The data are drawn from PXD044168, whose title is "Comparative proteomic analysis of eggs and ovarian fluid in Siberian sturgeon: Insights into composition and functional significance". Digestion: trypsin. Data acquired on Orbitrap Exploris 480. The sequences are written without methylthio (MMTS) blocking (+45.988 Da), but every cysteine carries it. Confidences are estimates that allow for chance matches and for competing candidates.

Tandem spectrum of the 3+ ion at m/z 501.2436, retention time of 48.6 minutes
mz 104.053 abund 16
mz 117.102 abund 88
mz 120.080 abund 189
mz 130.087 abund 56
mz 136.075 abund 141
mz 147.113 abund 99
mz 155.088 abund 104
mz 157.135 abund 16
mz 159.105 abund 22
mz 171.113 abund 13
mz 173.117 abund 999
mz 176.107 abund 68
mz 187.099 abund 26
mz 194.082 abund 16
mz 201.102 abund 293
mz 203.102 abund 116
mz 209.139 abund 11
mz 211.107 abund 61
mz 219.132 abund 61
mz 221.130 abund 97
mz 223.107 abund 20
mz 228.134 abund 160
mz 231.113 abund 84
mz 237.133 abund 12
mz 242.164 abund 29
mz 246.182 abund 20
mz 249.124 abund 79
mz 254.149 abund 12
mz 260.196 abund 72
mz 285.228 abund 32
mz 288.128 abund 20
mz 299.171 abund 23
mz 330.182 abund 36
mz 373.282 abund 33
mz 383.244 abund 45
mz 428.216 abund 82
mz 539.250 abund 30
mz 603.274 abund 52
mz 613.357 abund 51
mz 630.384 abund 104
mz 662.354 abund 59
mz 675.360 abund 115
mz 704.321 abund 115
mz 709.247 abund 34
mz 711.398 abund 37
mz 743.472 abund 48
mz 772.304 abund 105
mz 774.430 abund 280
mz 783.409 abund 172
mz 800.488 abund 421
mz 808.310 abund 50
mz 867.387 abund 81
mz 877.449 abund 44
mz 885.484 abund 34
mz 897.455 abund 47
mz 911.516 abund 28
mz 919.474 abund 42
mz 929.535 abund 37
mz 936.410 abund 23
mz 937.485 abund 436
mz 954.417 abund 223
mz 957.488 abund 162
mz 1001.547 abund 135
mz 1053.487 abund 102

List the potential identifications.
1. TVFTVSYTACHVK - very likely, 95%

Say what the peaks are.
* 120.080 = imm. F
* 130.087 = y1-NH3
* 136.075 = imm. Y
* 147.113 = y1
* 246.182 = y2
* 330.182 = b3-H2O
* 383.244 = y3
* 603.274 = y5
* 704.321 = y6
* 867.387 = y7
* 936.410 = y8-H2O
* 954.417 = y8
* 1053.487 = y9